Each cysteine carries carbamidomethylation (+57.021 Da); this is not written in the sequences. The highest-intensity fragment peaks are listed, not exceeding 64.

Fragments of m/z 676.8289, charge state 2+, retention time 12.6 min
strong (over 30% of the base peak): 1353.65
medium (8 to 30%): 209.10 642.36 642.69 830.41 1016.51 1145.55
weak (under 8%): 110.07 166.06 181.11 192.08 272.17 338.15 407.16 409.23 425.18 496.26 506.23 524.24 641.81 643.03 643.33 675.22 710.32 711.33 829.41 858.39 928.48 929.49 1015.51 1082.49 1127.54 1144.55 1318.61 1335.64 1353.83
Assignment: AHESVWFSHPR
Match confidence: firm
Precursor mass error: +0.8 ppm | Matched intensity: 27% | Bond coverage: 8 of 10 | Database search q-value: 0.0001 | Neutral mass: 1351.643 Da | Stretches of unproven order: A1-H2, P10-R11
Explained peaks: 110.07 -> imm H | 181.11 -> a2 | 209.10 -> b2 | 272.17 -> y2 | 338.15 -> b3 | 407.16 -> b4-H2O | 409.23 -> y3 | 425.18 -> b4 | 496.26 -> y4 | 506.23 -> b5-H2O | 524.24 -> b5 | 643.33 -> y5 | 710.32 -> b6 | 829.41 -> y6 | 928.48 -> y7 | 1015.51 -> y8 | 1144.55 -> y9

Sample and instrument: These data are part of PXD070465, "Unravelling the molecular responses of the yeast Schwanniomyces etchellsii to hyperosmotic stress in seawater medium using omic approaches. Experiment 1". The digest was prepared with trypsin. Data were collected on TripleTOF 6600+.